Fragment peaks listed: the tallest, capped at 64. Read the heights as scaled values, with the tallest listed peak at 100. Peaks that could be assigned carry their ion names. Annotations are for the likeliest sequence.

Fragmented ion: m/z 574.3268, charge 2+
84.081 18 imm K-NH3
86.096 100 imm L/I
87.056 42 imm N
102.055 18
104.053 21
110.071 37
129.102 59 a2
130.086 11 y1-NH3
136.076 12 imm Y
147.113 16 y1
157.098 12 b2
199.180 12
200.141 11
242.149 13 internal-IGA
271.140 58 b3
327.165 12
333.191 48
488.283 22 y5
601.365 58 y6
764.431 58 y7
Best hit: VGNLYIGANVK
Assignment confidence: near certain
Modified residues: none | Error: -0.6 ppm | Cleavages seen: 6 of 10 | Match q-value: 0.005 | From protein: DapB_N domain-containing protein (CELE_W07A12.8, G5EDC9) | Protein positions: 11-21 | Protein's organism: Caenorhabditis elegans | Residues whose order the peaks leave open: V1-G2, G7-V10

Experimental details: The sample was obtained from Caenorhabditis elegans. Sample conditions: material: whole animals, neuronal proteins labelled by TurboID; genotype: pkc-1(nj3) loss of function; pan-neuronal TurboID; time: young adult; extract: streptavidin-enriched proteins, total peptides. Proteins were cut into peptides with trypsin. The instrument was Q Exactive HF, and the fragmentation method was HCD.